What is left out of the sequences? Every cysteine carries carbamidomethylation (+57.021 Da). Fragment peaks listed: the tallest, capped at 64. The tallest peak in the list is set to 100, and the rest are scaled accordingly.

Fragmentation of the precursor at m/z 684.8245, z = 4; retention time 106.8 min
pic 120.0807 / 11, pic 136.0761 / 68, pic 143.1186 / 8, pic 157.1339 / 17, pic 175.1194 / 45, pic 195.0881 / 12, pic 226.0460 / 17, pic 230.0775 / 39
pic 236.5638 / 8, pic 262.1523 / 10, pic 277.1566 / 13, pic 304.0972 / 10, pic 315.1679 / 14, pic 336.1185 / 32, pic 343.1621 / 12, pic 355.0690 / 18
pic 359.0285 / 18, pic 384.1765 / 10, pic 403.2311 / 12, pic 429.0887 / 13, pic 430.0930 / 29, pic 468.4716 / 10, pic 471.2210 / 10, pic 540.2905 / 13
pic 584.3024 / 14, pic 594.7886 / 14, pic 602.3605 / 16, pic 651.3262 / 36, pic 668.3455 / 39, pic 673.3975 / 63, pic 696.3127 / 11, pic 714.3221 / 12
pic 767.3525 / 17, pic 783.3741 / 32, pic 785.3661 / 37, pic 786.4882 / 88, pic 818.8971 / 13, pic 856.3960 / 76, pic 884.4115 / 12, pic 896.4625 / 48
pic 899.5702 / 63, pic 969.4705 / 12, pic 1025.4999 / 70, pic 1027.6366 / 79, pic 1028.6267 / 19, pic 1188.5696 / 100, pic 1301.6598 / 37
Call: GHGVFDTAAIMDGYLYELDQHLDR
Match probability: 99%
Mods: none; Formula: C121H178N32O39S; Precursor error: +1.4 ppm; Intensity explained: 58%; Backbone bonds with an ion: 15 of 23; Neutral mass: 2735.269 Da
Fragment matches: F immonium 120.0807, Y immonium 136.0761, y1 175.1194, b2 195.0881, internal-YL 277.1566, internal-MDG 304.0972, internal-DGY 336.1185, b8-H2O++ 384.1765, y3 403.2311, y4 540.2905, y9++ 594.7886, y10++ 651.3262, y5 668.3455, b7-H2O 696.3127, b7 714.3221, b8-H2O 767.3525, y6 783.3741, b8 785.3661, y13++ 818.8971, b9 856.3960, y14++ 884.4115, y7 896.4625, b10 969.4705, y8 1025.4999, y9 1188.5696, y10 1301.6598

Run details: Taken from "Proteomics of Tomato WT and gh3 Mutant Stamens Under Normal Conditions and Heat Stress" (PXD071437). The sample was prepared from Solanum lycopersicum. Experimental condition: strain: Micro-Tom; material: stamens from 10 mm floral buds. The proteins were cleaved with trypsin. MS/MS acquired on Q Exactive.